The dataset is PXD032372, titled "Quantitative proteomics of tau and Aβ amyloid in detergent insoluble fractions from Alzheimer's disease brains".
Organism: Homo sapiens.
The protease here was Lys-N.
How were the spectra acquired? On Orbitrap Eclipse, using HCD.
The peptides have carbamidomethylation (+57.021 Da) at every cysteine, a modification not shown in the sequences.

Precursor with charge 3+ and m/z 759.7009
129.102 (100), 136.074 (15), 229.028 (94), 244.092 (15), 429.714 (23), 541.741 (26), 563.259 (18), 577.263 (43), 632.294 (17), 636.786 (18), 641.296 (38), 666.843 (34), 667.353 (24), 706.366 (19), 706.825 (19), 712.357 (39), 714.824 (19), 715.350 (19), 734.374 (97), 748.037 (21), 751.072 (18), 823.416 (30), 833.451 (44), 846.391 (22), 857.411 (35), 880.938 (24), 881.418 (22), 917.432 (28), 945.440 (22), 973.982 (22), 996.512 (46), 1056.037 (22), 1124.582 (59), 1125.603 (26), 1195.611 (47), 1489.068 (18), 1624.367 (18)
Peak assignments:
- y6, 734.374
- y7, 833.451
- y8, 996.512
- y9, 1124.582
- y10, 1195.611
- y11++, 666.843
- y15++, 823.416
- y16++, 880.938
- b6, 632.294
- b10, 945.440
- b11++, 541.741
- b12++, 577.263
- b13++, 641.296
- a10, 917.432
- immonium Y, 136.074
Proposed sequence: (ac)-TSTGKDGGAQHAQYVGPYRLE
Match probability: 90%
Precursor mass error: -0.6 ppm
Matched intensity: 47%
Bonds covered: 8 of 20
From protein: Serine/threonine-protein kinase BRSK2 (BRSK2, Q8IWQ3)
Position in protein: 2-22
Organism: Homo sapiens
Precursor neutral mass: 2276.081 Da
Residues the ladder does not order: T1-K5, G7-Q10, G16-E21